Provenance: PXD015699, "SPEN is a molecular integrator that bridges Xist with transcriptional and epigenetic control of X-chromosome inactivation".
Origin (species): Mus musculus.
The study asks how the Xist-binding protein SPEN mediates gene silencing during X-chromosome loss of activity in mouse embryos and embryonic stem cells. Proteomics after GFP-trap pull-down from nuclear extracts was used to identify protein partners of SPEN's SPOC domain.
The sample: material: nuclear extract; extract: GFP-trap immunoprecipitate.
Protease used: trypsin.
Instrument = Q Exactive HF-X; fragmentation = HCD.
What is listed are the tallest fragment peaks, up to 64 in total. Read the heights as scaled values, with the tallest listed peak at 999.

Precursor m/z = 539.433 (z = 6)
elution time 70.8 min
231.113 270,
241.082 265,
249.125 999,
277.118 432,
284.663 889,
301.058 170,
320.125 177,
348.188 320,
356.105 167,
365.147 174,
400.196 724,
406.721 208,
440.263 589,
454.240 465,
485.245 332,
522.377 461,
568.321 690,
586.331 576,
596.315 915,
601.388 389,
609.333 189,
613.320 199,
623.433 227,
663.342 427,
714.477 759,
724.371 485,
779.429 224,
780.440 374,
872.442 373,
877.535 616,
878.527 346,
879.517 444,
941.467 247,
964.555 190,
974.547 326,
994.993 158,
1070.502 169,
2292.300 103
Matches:
- GREGPVQFEEDPFGLDKFLEEAKQHGGSK [0.90]
Mods: none; Elemental formula: C143H215N39O47; Calculated mass: 3230.5633 Da; Share of listed intensity explained: 39%; Cleavages seen: 11 of 28; Organism: Mus musculus; Order not shown by the fragments: G1-G4, F8-D11, P12-F13, G14-L19, A22-Q24, G26-K29
Marked peaks: b5++ at 249.125 | y4 at 348.188 | b4 at 400.196 | y8++ at 406.721 | y5 at 485.245 | a6 at 568.321 | b6 at 596.315 | y18+++ at 663.342 | b7 at 724.371 | y16++ at 872.442 | y9 at 941.467 | y10 at 1070.502